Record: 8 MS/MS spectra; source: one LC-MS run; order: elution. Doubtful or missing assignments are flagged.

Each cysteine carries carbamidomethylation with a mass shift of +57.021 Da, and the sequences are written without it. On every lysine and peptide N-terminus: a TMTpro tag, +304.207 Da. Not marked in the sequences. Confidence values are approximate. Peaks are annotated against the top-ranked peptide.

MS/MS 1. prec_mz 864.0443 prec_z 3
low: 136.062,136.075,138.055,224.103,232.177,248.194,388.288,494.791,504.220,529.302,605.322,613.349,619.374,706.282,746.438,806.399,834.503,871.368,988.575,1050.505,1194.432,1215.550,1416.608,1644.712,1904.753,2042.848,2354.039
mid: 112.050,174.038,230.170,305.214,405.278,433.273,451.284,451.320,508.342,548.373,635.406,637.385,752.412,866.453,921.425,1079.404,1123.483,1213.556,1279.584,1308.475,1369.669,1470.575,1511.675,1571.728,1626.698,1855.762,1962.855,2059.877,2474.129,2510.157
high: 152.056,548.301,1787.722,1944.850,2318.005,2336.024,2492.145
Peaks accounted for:
- 451.32: y1
- 508.34: y2
- 637.39: y3
- 752.41: y4
- 866.45: y5
- 433.27: b1
- 548.30: b2
- 605.32: b3
- 619.37: y3-H2O
- 1050.51: y7-H2O
- 1213.56: y8-H2O
- 1369.67: y9-H2O
- 1571.73: y11-H2O
- 1944.85: y15-H3PO4
- 2059.88: y16-H3PO4
- 1511.68: b11-H3PO4
- 1626.70: b12-H3PO4
- 1855.76: b14-H3PO4
- 405.28: a1
- 136.08: immonium Y
- 305.21: intact tag
Best match: QN[Deamidated]GS[Phospho]NDSDRYSDNDEGK [highly likely]
Matched intensity: 35%
Protein's organism: Mus musculus

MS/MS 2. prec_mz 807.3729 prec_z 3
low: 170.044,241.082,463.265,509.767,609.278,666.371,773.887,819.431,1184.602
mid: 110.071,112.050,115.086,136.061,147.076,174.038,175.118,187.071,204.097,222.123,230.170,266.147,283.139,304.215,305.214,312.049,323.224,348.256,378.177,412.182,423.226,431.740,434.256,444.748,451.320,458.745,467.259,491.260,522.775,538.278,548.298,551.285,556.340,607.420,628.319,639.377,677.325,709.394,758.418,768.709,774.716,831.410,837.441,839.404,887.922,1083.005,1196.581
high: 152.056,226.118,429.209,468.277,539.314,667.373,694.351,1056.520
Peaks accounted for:
- 147.08: y1
- 204.10: y2
- 429.21: y4
- 694.35: y7
- 831.41: y8
- 1056.52: y10
- 468.28: b1
- 539.31: b2
- 667.37: b3
- 187.07: y2-NH3
- 412.18: y4-NH3
- 677.33: y7-NH3
- 1196.58: y12-CH4SO
- 837.44: b5-H3PO4
- 639.38: a3
- 774.72: parent-H3PO4^3
- 283.14: int PQG
- 491.26: int PPAPQ
- 628.32: int PQHPPA
- 110.07: immonium H
- 305.21: intact tag
Best match: YAQTS[Phospho]PQGM[Oxidation]PQHPPAPQGQ [highly likely] or YAQT[Phospho]SPQGM[Oxidation]PQHPPAPQGQ [less likely]
The site of the modification is ambiguous.
Matched intensity: 46%
Protein's organism: Mus musculus

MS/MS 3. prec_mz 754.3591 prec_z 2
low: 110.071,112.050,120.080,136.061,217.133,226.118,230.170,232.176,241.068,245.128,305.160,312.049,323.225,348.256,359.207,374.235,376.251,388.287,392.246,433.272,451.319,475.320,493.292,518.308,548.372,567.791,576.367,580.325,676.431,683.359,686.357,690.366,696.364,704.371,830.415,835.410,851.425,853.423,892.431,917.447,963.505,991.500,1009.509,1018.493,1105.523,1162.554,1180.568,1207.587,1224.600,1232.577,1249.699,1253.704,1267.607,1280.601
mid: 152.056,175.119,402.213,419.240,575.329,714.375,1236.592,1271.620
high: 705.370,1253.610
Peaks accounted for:
- 175.12: y1
- 419.24: y3
- 518.31: y4
- 575.33: y5
- 704.37: y6
- 392.25: b1
- 493.29: b2
- 580.33: b3
- 305.16: y2-NH3
- 402.21: y3-NH3
- 686.36: y6-H2O
- 830.42: y8-H3PO4
- 917.45: y9-H3PO4
- 1018.49: y10-H3PO4
- 835.41: b6-H3PO4
- 892.43: b7-H3PO4
- 991.50: b8-H3PO4
- 705.37: parent-H3PO4^2
- 120.08: immonium F
Best match: STSGS[Phospho]EGVPFR [almost certain]
Matched intensity: 39%
Protein's organism: Mus musculus

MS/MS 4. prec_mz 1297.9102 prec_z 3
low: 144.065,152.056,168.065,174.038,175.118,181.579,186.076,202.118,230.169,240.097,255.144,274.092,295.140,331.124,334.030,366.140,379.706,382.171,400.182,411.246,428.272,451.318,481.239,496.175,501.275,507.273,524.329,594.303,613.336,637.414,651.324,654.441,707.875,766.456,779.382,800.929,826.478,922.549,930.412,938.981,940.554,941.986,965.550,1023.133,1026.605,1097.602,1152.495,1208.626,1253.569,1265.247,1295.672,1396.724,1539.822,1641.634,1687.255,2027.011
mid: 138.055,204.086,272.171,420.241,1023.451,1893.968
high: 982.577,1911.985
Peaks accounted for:
- 175.12: y1
- 272.17: y2
- 428.27: y3
- 654.44: y5
- 982.58: y8
- 1097.60: y9
- 613.34: y10^2
- 1911.99: y17
- 2027.01: y18
- 420.24: b1
- 507.27: b2
- 594.30: b3
- 651.32: b4
- 779.38: b5
- 1023.45: b7
- 1152.50: b8
- 255.14: y2-NH3
- 411.25: y3-NH3
- 524.33: y4-NH3
- 637.41: y5-NH3
- 766.46: y6-NH3
- 965.55: y8-NH3
- 1208.63: y10-NH3
- 1295.67: y11-NH3
- 1396.72: y12-NH3
- 1893.97: y17-H2O
- 1687.26: y31-H3PO4^2
- 331.12: int SQD
- 400.18: int PSQS
Best match: DSSGQEDETQSS[Phospho]NDDPSQSVTSQDAQEIIRPR picked at isotope +1 [less likely] or DSSGQEDETQS[Phospho]SNDDPSQSVTSQDAQEIIRPR picked at isotope +1 [less likely] or DSSGQEDET[Phospho]QSSNDDPSQSVTSQDAQEIIRPR picked at isotope +1 [less likely]
The site of the modification is ambiguous.
Protein's organism: Mus musculus

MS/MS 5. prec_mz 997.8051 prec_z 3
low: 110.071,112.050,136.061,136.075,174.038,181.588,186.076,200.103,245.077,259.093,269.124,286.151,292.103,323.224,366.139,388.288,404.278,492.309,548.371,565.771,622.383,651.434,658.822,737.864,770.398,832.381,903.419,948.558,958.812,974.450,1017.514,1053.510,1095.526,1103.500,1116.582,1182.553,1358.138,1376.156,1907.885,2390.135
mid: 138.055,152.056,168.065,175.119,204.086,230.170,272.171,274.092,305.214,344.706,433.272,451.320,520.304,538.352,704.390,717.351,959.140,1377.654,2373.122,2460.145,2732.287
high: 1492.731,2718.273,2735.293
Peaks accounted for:
- 175.12: y1
- 1053.51: y9
- 1182.55: y10
- 1492.73: y13
- 433.27: b1
- 520.30: b2
- 704.39: b4
- 1017.51: b7
- 1116.58: b8
- 286.15: y2-NH3
- 1377.65: y12-H2O
- 737.86: y13-H2O^2
- 2373.12: y22-H3PO4
- 2460.15: y23-H3PO4
- 492.31: a2
- 136.08: immonium Y
- 305.21: intact tag
Best match: QSPSPSEVSQS[Phospho]PGREVMSYAQAQR picked at isotope +1 [more likely than not] or QSPSPSEVS[Phospho]QSPGREVMSYAQAQR picked at isotope +1 [less likely]
The site of the modification is ambiguous.
Protein's organism: Mus musculus

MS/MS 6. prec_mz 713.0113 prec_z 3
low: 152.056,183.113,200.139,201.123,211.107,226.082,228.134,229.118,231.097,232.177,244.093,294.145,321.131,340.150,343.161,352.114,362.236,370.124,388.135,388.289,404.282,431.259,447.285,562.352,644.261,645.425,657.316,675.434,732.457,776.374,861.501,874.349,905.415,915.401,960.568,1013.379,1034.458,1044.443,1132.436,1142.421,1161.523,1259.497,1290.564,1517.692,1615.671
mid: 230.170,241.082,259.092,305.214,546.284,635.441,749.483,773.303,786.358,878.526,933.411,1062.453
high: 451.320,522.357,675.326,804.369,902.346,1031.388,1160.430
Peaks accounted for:
- 451.32: y1
- 522.36: y2
- 635.44: y3
- 749.48: y4
- 878.53: y5
- 362.24: b1
- 644.26: b3
- 773.30: b4
- 902.35: b5
- 1031.39: b6
- 1160.43: b7
- 1259.50: b8
- 1615.67: b11
- 732.46: y4-NH3
- 861.50: y5-NH3
- 960.57: y6-NH3
- 431.26: b2-H3PO4
- 546.28: b3-H3PO4
- 675.33: b4-H3PO4
- 804.37: b5-H3PO4
- 933.41: b6-H3PO4
- 1013.38: b6-H2O
- 1062.45: b7-H3PO4
- 1142.42: b7-H2O
- 1161.52: b8-H3PO4
- 1290.56: b9-H3PO4
- 1517.69: b11-H3PO4
- 874.35: a5
- 1132.44: a7
- 200.14: int NL-CO
- 201.12: int EV-CO
- 211.11: int EV-H2O
- 226.08: int EN-H2O
- 228.13: int NL
- 229.12: int EV
- 231.10: int EE-CO
- 241.08: int EE-H2O
- 244.09: int EN
- 259.09: int EE
- 343.16: int VEN
- 370.12: int EEE-H2O
- 388.14: int EEE
- 305.21: intact tag
Best match: GS[Phospho]DEEEEVENLAK [almost certain]
Matched intensity: 87%
Protein's organism: Mus musculus

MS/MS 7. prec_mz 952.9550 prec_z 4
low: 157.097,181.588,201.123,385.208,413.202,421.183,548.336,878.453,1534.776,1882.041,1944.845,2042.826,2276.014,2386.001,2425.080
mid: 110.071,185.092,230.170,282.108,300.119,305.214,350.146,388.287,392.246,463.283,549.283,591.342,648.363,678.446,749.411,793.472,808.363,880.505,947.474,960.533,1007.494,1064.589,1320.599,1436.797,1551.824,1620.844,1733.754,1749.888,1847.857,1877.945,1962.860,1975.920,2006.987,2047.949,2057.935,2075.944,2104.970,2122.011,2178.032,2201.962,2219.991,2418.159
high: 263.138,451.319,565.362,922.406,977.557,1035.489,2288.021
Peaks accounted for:
- 451.32: y1
- 565.36: y2
- 678.45: y3
- 793.47: y4
- 880.51: y5
- 977.56: y6
- 1064.59: y7
- 392.25: b1
- 463.28: b2
- 591.34: b3
- 648.36: b4
- 749.41: b5
- 878.45: b6
- 1534.78: b9
- 548.34: y2-NH3
- 960.53: y6-NH3
- 947.47: b7-H3PO4
- 1436.80: b9-H3PO4
- 1551.82: b10-H3PO4
- 1847.86: b12-H3PO4
- 1975.92: b13-H3PO4
- 2104.97: b14-H3PO4
- 2219.99: b15-H3PO4
- 157.10: int SP-CO
- 185.09: int SP
- 201.12: int SL
- 282.11: int PSD-H2O
- 300.12: int PSD
- 385.21: int SLSP
- 413.20: int PSDL
- 305.21: intact tag
Best match: SAQGTES[Phospho]GKDS[Phospho]EQEN[Deamidated]GLGSLSPSDLNK [highly likely]
Matched intensity: 50%
Protein's organism: Mus musculus

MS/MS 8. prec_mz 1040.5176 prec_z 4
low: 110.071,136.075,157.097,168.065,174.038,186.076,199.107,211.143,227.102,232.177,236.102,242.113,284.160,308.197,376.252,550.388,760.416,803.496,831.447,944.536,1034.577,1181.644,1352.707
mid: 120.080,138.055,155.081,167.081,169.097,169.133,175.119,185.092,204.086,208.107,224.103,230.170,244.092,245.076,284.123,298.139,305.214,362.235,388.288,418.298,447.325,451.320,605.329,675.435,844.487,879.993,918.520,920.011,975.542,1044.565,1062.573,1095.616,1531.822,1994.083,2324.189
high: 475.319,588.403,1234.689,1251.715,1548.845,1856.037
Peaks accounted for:
- 175.12: y1
- 844.49: y8
- 1251.72: y12
- 1548.85: y15
- 879.99: y17^2
- 1856.04: y18
- 362.24: b1
- 475.32: b2
- 588.40: b3
- 675.44: b4
- 803.50: b5
- 918.52: b6
- 975.54: b7
- 1062.57: b8
- 1234.69: y12-NH3
- 1531.82: y15-NH3
- 920.01: y18-NH3^2
- 1044.57: b8-H2O
- 447.33: a2
- 1034.58: a8
- 155.08: int GP
- 157.10: int PS-CO
- 167.08: int PS-H2O
- 169.10: int PA
- 185.09: int PS
- 199.11: int EP-CO
- 211.14: int PL
- 224.10: int GPS-H2O
- 227.10: int EP
- 242.11: int GPS
- 244.09: int QN[Deamidated]
- 284.16: int SPV
- 298.14: int PAE
- 308.20: int PPL
- 605.33: int PPLPAE
- 120.08: immonium F
- 305.21: intact tag
Best match: GLLSQN[Deamidated]GSFGPSPVSGGECS[Phospho]PPLPAEPPGRPLSATLSR [highly likely]
Matched intensity: 71%
Protein's organism: Mus musculus

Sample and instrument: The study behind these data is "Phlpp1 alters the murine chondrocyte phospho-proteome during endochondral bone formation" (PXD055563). The sample under study is from Mus musculus. Conditions of this sample: material: chondrocytes; extract: phosphopeptide enriched (Fe-NTA); fraction: 02. The proteins underwent trypsin digestion. MS instrument: Orbitrap Fusion Lumos.